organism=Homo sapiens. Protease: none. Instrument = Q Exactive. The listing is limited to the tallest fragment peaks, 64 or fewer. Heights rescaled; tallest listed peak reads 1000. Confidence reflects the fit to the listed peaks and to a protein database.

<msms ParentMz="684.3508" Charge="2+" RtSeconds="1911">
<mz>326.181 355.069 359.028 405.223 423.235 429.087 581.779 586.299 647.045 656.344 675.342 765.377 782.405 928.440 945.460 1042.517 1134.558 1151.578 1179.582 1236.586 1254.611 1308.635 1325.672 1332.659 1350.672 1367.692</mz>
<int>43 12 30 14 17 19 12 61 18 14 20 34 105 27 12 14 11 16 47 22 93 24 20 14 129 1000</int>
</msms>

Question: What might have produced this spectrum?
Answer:
* RPRAWDYPHGL	secure

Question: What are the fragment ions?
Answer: 326.181 y3; 423.235 y4; 586.299 y5; 782.405 b6; 945.460 b7; 1042.517 b8; 1179.582 b9; 1236.586 b10; 405.223 y4-H2O; 765.377 b6-NH3; 928.440 b7-NH3; 581.779 b9-NH3^2+; 1151.578 a9; 675.342 prec-H2O^2+; 1367.692 prec

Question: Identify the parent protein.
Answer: Ubl carboxyl-terminal hydrolase 18 (USP18, Q9UMW8), residues 44 to 54.

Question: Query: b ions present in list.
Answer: b6, b7, b8, b9 and b10.